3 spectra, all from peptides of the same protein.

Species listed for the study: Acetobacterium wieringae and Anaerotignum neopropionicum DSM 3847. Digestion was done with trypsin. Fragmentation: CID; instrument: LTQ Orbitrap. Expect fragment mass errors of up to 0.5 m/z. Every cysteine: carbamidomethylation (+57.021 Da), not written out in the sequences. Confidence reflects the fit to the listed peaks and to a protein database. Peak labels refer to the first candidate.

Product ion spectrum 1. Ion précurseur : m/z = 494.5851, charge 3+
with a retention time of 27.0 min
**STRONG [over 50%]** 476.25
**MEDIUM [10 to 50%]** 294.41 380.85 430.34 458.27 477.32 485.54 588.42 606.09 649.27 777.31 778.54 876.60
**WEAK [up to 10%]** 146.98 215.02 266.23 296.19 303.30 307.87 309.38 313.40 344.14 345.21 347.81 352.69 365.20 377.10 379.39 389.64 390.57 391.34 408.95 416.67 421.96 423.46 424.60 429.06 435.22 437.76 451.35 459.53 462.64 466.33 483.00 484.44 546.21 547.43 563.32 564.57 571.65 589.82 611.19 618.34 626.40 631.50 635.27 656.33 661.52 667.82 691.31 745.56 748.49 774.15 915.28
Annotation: y6+ (606.09), b6+ (777.31), b7+ +V (876.60), b10++ +GSA (546.21), b11++ +S (589.82), y7-H2O++ (344.14), b8-H2O++ (458.27)
Proposed peptide: KQPFFEVGSASER (90%)

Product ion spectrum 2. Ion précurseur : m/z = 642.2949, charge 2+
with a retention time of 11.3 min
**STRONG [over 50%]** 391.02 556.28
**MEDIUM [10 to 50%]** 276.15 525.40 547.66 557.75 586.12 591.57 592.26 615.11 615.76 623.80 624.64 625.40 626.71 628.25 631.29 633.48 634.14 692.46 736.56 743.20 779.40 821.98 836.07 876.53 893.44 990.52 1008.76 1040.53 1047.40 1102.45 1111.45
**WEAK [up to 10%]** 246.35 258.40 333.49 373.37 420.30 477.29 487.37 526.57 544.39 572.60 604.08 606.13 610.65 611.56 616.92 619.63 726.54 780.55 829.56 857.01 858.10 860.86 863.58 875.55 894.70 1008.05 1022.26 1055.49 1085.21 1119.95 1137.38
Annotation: y2+ +EK (276.15), y6+ (692.46), y7+ +S (779.40), y8+ +N (893.44), y9+ +M[Oxidation] (1040.53), y10+ +A (1111.45), y10++ (556.28), b6+ (592.26), b11+ (1137.38), b10-H2O+ (990.52), a5+ (477.29), y3+ or b4+ (391.02), b5-H2O+ or y4-NH3+ (487.37), b9-H2O+ or y8-H2O+ (875.55), b9-NH3+ or y8-NH3+ (876.53), precursor-H2O++ (633.48), precursor-NH3++ (634.14), y7+ iso1 (780.55)
Proposed peptide: TAAM[Oxidation]NSTSIDEK (99%)

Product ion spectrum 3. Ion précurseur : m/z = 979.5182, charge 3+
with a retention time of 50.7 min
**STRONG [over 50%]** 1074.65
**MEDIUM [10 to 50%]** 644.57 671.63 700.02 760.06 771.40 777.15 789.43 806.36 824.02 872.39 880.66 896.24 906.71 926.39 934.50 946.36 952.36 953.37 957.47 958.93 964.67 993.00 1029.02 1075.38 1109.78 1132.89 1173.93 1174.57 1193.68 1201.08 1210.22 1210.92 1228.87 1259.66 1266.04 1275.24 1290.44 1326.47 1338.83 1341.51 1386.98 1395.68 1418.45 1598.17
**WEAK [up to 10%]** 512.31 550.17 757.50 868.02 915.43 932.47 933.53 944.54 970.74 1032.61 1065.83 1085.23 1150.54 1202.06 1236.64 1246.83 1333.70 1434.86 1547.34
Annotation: y6+ (757.50), y7+ +D (872.39), y11+ (1333.70), y13++ +AN (760.06), y14++ +Q (824.02), y15++ +L (880.66), y16++ +Q (944.54), y17++ +P (993.00), y18++ +Y (1074.65), y20++ +EA (1174.57), y21++ +A (1210.22), y22++ +V (1259.66), b8+ (789.43), b9+ +Y (952.36), b12+ +PQL (1290.44), b13+ +Q (1418.45), b22++ (1210.92), b23++ +Q (1275.24), b25++ +QL (1395.68), b8-H2O+ (771.40), b9+ iso1 (953.37)
Proposed peptide: SLFAVAEAYPQLQANSNFLDLQQQLK (90%)

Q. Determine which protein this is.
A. LemA family protein (ACWI_27790, A0A1F2PG20, Acetobacterium wieringae).

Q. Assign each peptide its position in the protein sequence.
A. TAAMNSTSIDEK (76-87), SLFAVAEAYPQLQANSNFLDLQQQLK (100-125), KQPFFEVGSASER (165-177).

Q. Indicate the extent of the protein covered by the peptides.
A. Of 185 residues, they cover 51 (28%).